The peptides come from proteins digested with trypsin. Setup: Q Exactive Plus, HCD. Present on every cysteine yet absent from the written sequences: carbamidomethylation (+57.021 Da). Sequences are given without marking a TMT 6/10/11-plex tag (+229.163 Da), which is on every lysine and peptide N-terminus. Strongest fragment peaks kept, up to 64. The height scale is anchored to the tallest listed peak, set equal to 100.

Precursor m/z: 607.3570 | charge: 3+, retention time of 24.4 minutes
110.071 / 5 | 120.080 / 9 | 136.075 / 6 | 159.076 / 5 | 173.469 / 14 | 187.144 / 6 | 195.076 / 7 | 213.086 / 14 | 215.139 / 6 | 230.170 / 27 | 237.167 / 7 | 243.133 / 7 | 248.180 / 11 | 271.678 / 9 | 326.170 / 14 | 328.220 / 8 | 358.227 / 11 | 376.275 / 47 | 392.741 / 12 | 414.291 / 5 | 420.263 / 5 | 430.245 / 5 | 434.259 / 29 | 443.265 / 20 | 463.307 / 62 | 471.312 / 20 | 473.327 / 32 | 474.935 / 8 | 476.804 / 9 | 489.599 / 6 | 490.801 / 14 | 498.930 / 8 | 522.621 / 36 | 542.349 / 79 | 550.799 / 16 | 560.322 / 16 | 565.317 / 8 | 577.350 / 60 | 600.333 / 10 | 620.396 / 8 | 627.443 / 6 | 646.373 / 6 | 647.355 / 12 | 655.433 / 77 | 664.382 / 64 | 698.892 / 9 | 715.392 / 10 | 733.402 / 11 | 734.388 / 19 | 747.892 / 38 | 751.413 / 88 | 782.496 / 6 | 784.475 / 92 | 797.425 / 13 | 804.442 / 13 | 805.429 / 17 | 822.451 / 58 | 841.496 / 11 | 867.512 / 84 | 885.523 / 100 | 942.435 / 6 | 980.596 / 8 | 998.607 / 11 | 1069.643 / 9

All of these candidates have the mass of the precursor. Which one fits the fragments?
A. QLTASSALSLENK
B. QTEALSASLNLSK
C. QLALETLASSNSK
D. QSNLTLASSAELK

Choose C, QLALETLASSNSK.

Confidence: 99%
Peaks accounted for: 376.275 y1; 463.307 y2; 577.350 y3; 664.382 y4; 751.413 y5; 822.451 y6; 358.227 b1; 471.312 b2; 542.349 b3; 655.433 b4; 784.475 b5; 885.523 b6; 998.607 b7; 1069.643 b8; 560.322 y3-17; 646.373 y4-18; 647.355 y4-17; 733.402 y5-18; 734.388 y5-17; 804.442 y6-18; 805.429 y6-17; 867.512 b6-18; 980.596 b7-18; 627.443 a4; 159.076 int(AS); 187.144 int(TL-28); 215.139 int(TL); 243.133 int(LE); 230.170 tag ion